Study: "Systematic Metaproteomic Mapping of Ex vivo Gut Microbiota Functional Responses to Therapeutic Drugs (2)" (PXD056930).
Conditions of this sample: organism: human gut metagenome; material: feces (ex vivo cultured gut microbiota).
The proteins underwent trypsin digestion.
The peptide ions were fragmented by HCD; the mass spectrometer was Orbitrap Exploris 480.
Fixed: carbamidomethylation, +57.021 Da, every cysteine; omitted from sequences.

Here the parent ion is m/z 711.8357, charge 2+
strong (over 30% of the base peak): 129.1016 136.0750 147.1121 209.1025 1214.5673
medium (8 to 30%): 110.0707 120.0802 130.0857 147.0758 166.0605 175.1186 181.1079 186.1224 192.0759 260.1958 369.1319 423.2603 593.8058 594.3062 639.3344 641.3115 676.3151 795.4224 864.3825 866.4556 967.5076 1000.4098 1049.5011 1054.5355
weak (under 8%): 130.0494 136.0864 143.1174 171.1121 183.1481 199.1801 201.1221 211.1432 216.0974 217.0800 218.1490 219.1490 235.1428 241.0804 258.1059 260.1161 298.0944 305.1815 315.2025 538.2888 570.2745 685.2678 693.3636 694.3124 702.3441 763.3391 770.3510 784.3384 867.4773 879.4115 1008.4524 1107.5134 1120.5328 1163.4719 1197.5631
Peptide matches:
1. AHCSTAGVTDYIK | almost certain
Mods: only the fixed ones
Formula: C60H95N17O21S
Theoretical neutral mass: 1421.6609 Da
Precursor mass error: -2.9 ppm
Observed mass: 1421.657 Da
Order not fixed by the main ion series: none
Ion assignments:
  147.1121 y1
  260.1958 y2
  423.2603 y3
  538.2888 y4
  639.3344 y5
  795.4224 y7
  866.4556 y8
  967.5076 y9
  1054.5355 y10
  1214.5673 y11
  676.3151 y12++
  209.1025 b2
  369.1319 b3
  685.2678 b7
  784.3384 b8
  1000.4098 b10
  1163.4719 b11
  129.1016 y1-H2O
  130.0857 y1-NH3
  181.1079 a2
  201.1221 int. VT
  217.0800 int. TD
  298.0944 int. HC
  110.0707 Imm-H
  136.0750 Imm-Y